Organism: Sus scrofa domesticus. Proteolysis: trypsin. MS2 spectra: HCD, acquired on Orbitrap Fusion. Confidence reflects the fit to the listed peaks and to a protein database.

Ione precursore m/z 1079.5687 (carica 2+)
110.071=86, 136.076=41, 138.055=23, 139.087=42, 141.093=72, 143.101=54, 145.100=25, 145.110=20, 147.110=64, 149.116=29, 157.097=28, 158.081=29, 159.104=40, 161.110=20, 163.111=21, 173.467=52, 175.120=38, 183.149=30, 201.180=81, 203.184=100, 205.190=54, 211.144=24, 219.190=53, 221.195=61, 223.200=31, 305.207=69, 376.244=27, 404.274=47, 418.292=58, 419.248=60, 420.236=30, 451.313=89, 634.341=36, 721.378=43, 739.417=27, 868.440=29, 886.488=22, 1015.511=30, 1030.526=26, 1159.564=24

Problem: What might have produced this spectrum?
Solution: [iTRAQ8plex]-NSQSFFSGLFGGSSK[iTRAQ8plex]
Assignment confidence: 99%

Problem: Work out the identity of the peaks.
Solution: y1 (451.313); y5 (739.417); y6 (886.488); b1 (419.248); b3 (634.341); b4 (721.378); b5 (868.440); b6 (1015.511); b8 (1159.564)

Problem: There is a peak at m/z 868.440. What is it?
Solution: Ion: b5. m/z: 868.440. Corresponds to the first 5 residues (NSQSF), charge 1+.